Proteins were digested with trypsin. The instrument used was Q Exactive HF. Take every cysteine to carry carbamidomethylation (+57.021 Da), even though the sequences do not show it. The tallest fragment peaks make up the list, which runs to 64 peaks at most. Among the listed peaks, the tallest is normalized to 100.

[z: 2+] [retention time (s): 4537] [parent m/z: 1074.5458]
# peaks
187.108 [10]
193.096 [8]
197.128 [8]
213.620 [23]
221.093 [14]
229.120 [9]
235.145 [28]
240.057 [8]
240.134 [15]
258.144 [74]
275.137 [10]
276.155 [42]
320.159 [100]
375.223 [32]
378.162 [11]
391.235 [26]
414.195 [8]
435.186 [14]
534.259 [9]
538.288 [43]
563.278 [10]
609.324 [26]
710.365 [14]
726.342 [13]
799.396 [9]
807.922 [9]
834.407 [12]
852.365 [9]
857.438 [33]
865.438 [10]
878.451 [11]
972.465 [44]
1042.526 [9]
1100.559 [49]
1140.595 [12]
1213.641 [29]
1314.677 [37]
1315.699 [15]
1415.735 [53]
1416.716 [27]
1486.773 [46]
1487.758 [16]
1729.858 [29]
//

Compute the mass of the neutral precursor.
2147.077 Da = 2 × (m/z − 1.00728).

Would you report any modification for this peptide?
No, nothing to report.

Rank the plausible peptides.
  VGYVDQATTLKDFTAYVEK [0.99]

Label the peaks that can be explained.
* 193.096 = int(GY-CO)
* 221.093 = int(GY)
* 229.120 = int(VE)
* 258.144 = y2-H2O
* 276.155 = y2
* 320.159 = b3
* 375.223 = y3
* 378.162 = int(YVD)
* 414.195 = int(VDQA)
* 435.186 = int(GYVD)
* 534.259 = b5
* 538.288 = y4
* 609.324 = y5
* 710.365 = y6
* 807.922 = y14^2
* 857.438 = y7
* 865.438 = y15^2
* 972.465 = y8
* 1100.559 = y9
* 1213.641 = y10
* 1314.677 = y11
* 1415.735 = y12
* 1486.773 = y13
* 1729.858 = y15

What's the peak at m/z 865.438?
m/z 865.438 corresponds to y15^2, i.e. the last 15 residues (DQATTLKDFTAYVEK), charge 2+.

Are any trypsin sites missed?
1 missed, following K11.

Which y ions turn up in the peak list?
y2, y3, y4, y5, y6, y7, y8, y9, y10, y11, y12, y13, y14 and y15.

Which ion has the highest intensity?
m/z 320.159: b3, the first 3 residues (VGY), charge 1+.